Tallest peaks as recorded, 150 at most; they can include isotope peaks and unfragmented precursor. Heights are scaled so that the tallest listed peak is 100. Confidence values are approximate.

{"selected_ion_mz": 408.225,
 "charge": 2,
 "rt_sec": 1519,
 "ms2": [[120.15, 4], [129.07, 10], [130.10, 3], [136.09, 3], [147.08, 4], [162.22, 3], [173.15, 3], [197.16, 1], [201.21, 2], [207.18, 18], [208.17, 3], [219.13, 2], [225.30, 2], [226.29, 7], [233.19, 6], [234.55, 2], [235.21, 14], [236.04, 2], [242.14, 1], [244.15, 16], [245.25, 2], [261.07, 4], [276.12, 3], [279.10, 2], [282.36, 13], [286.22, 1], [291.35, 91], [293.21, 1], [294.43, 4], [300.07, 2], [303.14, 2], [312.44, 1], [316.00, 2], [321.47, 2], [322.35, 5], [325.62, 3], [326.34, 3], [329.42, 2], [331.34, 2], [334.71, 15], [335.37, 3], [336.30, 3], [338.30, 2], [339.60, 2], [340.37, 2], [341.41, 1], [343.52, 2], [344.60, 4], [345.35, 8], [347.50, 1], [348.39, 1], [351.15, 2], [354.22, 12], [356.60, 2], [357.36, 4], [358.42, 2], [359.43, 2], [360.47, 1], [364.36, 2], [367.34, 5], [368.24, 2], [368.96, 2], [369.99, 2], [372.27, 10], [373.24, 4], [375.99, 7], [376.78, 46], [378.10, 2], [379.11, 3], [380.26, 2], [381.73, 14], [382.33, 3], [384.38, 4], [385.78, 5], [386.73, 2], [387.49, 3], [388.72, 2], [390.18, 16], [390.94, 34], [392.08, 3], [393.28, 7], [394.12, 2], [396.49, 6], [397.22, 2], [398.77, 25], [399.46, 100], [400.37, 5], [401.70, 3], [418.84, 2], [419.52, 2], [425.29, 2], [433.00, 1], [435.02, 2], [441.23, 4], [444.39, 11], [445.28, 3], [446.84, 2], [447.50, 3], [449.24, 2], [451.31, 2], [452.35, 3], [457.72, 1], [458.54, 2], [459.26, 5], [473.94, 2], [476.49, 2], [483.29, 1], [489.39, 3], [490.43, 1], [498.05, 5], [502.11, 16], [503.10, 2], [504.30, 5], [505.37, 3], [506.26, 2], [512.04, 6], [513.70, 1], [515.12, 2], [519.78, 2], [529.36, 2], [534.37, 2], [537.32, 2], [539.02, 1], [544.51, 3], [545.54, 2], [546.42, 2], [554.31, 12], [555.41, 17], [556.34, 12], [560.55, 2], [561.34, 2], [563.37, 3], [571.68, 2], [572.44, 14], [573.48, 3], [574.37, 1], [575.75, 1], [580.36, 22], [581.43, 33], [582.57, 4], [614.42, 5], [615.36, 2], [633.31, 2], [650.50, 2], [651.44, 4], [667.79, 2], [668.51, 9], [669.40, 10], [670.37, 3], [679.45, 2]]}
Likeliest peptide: FSHSLPK
Probability correct: 0.99
PTMs: none | Theoretical neutral mass: 814.4337 Da | Explained intensity: 44% | Cleavages seen: 6 of 6 | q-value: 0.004 | Protein match: Sushi, von Willebrand factor type A, EGF and pentraxin domain-containing protein 1 (A0A8W8JQB4) | Species: Magallana gigas | Measured neutral mass: 814.435 Da
Fragment annotation: y2 at 244.15, y3 at 357.36, y4 at 444.39, y5 at 581.43, y5++ at 291.35, y6 at 668.51, y6++ at 334.71, b2 at 235.21, b3 at 372.27, b4 at 459.26, b5 at 572.44, b6 at 669.40, y2-H2O at 226.29, y5-H2O++ at 282.36, b3-H2O at 354.22, b5-H2O at 554.31, a2 at 207.18, prec-H2O++ at 399.46, y4 13C at 445.28, b5 13C at 573.48, y5 13C at 582.57, b6 13C at 670.37

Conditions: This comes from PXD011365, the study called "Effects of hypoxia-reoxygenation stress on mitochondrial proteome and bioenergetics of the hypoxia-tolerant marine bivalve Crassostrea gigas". Organism: Magallana gigas. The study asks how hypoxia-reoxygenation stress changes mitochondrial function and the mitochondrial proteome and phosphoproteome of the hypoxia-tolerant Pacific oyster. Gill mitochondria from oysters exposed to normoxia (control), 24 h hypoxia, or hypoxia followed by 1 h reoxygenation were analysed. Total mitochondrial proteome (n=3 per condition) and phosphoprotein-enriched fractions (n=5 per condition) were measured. Cleavage enzyme: trypsin. MS/MS fragmentation: CID. The fragment scans are low resolution (about ±0.5 m/z).